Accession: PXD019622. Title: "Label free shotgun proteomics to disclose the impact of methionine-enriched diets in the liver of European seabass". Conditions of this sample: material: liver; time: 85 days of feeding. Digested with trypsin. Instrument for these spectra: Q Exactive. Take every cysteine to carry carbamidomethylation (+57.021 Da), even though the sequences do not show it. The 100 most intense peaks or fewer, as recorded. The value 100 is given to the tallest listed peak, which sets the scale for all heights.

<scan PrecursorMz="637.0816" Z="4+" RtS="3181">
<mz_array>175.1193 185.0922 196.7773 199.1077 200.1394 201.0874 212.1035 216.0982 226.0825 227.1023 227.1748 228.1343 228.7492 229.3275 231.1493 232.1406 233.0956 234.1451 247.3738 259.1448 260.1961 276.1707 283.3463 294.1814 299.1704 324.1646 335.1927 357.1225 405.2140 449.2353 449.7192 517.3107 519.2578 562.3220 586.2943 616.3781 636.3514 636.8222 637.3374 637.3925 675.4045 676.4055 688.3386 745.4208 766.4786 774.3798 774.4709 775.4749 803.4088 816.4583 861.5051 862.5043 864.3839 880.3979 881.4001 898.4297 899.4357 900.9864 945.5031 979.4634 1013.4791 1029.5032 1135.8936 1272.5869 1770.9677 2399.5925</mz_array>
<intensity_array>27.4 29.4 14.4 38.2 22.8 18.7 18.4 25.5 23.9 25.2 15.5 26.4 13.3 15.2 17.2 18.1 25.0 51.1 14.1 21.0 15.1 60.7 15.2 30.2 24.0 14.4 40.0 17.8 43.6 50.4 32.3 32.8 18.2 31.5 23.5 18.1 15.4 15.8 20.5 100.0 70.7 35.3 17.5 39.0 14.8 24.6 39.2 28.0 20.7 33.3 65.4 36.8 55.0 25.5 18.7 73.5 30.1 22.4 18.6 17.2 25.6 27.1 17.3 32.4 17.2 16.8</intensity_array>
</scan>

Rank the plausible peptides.
FKENPEPDRASIYHSVIINTSK (firm)

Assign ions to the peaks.
675.4045 (y(6)) | 861.5051 (y(8)) | 276.1707 (b(2)) | 234.1451 (y(2)) | 449.2353 (y(4)) | 405.2140 (b(3)) | 335.1927 (y(3)) | 774.4709 (y(7)) | 862.5043 (y(8) isotope) | 676.4055 (y(6) isotope) | 562.3220 (y(5)) | 775.4749 (y(7) isotope) | 774.3798 (b(13)^2+) | 900.9864 (y(16)^2+) | 259.1448 (b(2)-NH3) | 519.2578 (b(4)) | 324.1646 (int. HSV)
Probable second peptide in the scan: EEAEAEVTALGR, charge 2, m/z 637.81; its peaks: 175.1193 (y(1)) | 232.1406 (y(2)) | 517.3107 (y(5)) | 616.3781 (y(6)) | 745.4208 (y(7)) | 816.4583 (y(8)) | 945.5031 (y(9))